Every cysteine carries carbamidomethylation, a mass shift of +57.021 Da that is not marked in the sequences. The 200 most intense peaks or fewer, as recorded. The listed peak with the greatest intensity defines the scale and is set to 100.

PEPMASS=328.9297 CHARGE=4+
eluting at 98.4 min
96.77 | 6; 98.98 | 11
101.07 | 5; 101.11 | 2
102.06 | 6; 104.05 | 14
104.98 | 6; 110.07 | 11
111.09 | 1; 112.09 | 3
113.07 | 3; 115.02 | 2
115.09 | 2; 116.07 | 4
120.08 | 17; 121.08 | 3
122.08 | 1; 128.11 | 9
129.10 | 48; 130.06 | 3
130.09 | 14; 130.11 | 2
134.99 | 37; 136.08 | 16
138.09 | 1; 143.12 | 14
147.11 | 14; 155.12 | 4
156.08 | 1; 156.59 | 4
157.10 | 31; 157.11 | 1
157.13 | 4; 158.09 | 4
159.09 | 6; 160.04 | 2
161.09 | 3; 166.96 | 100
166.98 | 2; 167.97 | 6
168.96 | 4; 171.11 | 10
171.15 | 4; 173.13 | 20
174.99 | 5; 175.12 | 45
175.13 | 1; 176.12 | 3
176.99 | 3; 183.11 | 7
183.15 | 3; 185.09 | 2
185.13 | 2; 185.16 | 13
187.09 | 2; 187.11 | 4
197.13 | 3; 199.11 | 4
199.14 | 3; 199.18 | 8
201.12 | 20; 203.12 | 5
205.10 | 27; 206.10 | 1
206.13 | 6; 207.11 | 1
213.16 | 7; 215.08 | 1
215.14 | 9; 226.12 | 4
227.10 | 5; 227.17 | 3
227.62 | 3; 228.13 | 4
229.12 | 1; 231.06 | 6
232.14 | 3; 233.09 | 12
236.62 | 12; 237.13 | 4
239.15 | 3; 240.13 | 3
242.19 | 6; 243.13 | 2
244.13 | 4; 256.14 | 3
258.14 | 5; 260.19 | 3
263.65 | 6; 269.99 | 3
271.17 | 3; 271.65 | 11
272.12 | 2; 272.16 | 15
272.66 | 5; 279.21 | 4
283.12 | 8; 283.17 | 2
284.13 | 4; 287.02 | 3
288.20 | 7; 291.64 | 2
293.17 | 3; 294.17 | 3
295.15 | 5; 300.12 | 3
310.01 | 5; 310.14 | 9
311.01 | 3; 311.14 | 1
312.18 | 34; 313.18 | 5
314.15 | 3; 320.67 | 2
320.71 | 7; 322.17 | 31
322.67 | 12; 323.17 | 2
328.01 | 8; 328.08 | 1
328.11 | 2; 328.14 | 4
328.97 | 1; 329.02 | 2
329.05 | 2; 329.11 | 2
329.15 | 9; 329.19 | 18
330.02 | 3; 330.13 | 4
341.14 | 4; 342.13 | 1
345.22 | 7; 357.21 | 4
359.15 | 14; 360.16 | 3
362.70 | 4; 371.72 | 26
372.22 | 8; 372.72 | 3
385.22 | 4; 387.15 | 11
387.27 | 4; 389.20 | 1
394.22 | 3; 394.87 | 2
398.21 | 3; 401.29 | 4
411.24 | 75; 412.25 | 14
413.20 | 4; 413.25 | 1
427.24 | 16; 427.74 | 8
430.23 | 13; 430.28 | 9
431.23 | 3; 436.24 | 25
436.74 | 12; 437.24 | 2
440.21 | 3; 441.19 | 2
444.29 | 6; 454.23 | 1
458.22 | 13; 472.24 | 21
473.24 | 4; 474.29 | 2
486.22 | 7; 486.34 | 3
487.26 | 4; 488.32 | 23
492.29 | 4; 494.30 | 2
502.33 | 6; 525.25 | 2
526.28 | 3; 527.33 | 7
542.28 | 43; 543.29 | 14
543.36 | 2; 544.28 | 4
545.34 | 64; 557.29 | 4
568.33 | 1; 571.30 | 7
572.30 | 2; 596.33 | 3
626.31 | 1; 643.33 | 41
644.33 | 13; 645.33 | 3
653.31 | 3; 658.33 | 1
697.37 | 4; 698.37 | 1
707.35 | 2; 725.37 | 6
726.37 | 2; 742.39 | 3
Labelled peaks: 175.12: y1+ +R, 312.18: y2+ +H, 156.59: y2++, 411.24: y3+ +V, 206.13: y3++, 542.28: y4+ +M, 271.65: y4++, 643.33: y5+ +T, 322.17: y5++, 742.39: y6+ +V, 242.19: b2+ +IK, 357.21: b3+ +D, 472.24: b4+ +D, 236.62: b4++, 571.30: b5+ +V, 157.11: y1-H2O+, 158.09: y1-NH3+, 294.17: y2-H2O+, 295.15: y2-NH3+, 394.22: y3-NH3+, 725.37: y6-NH3+, 362.70: y6-H2O++, 454.23: b4-H2O+, 227.62: b4-H2O++, 330.13: int DDV, 359.15: int KDD, 431.23: int VVTM, 458.22: int KDDV, 101.11: Imm-K, 104.05: Imm-M, 110.07: Imm-H, 112.09: Imm-R-NH3, 176.12: y1+ isotope, 237.13: b4++ isotope, 322.67: y5++ isotope, 323.17: y5++ 2nd isotope, 360.16: int KDD isotope, 412.25: y3+ isotope, 413.25: y3+ 2nd isotope, 473.24: b4+ isotope, 543.29: y4+ isotope, 572.30: b5+ isotope, 644.33: y5+ isotope, 726.37: y6-NH3+ isotope
ID: IKDDVVTMVHR
Probability: 99%
PTMs: none
Chemical formula: C56H97N17O17S
Monoisotopic mass: 1311.6969 Da
Share of listed intensity explained: 32%
Cleavages seen: 9 of 10
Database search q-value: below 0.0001
Neutral mass: 1311.690 Da
Order taken from the database: I1-K2

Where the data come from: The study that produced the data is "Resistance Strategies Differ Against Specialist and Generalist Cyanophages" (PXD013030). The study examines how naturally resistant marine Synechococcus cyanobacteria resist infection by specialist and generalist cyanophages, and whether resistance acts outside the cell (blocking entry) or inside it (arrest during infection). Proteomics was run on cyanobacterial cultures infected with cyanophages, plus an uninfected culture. Sample conditions: organism: Synechococcus; treatment: cyanophage infection. The proteins were cleaved with trypsin. Spectra from Q Exactive, fragmentation method HCD.